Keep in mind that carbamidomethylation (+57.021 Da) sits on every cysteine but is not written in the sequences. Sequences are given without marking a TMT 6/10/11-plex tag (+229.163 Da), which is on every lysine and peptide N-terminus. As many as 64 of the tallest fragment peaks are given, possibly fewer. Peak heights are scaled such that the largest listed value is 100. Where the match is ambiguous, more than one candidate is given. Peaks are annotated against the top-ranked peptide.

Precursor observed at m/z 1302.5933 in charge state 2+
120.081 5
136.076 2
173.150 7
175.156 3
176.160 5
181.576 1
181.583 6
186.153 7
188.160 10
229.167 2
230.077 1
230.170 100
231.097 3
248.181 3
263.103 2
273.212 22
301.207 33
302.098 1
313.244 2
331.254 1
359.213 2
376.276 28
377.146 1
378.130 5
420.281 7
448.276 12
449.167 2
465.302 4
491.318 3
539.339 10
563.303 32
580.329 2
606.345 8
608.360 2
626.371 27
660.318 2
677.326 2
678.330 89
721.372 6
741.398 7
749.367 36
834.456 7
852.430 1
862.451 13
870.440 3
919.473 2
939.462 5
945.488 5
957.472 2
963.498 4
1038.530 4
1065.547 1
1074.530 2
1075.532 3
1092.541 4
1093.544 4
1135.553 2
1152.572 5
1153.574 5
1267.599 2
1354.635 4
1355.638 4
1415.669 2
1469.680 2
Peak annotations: 120.08 [imm F]; 136.08 [imm Y]; 230.08 [internal-DN]; 230.17 [cleaved tag]; 231.10 [internal-TE]; 263.10 [internal-FD]; 273.21 [a1]; 301.21 [b1]; 302.10 [internal-DDA]; 376.28 [y1]; 377.15 [internal-FDN]; 378.13 [internal-FDD]; 420.28 [a2]; 448.28 [b2]; 449.17 [internal-FDDA]; 539.34 [y2]; 563.30 [b3]; 608.36 [y3-H2O]; 626.37 [y3]; 660.32 [b4-H2O]; 678.33 [b4]; 721.37 [a5]; 741.40 [y4]; 749.37 [b5]; 834.46 [a6]; 852.43 [y5-H2O]; 862.45 [b6]; 870.44 [y5]; 939.46 [y6-H3PO4]; 945.49 [b7-H2O]; 963.50 [b7]; 1038.53 [y7-H3PO4]; 1074.53 [b8-H2O]; 1075.53 [b8-H2O 13C]; 1092.54 [b8]; 1093.54 [b8 13C]; 1152.57 [y8-H3PO4]; 1153.57 [y8-H3PO4 13C]; 1267.60 [y9-H3PO4]; 1354.64 [b10]; 1355.64 [b10 13C]
Best hit: AFDDAITEFDNVS(+79.97)EDSYK (prob. 99%)
PTMs: phosphorylation on S13 | Molecular formula: C106[13C]8H169N22[15N]2O43P | Calculated monoisotopic mass: 2603.1722 Da | Error: -0.1 ppm | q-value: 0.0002 | Organism: Plasmodium falciparum | Stretches of unproven order: F9-D10, N11-S13

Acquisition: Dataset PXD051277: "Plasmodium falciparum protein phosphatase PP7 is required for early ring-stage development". The biological material was derived from Plasmodium falciparum 3D7. Experimental condition: strain: 3D7 DiCre PP7-HA:loxP; material: schizonts (saponin-lysed parasite pellet); medium: RPMI 1640 with Albumax II in human erythrocytes; extract: SMOAC phosphopeptide enrichment, basic reversed-phase fractionation; tmt channels: vehicle (DMSO) vs rapamycin-induced PP7 disruption, 5 each; fraction: fraction 4. Digestion was done with trypsin. The fragmentation method was HCD, and the measurements were made on Orbitrap Eclipse.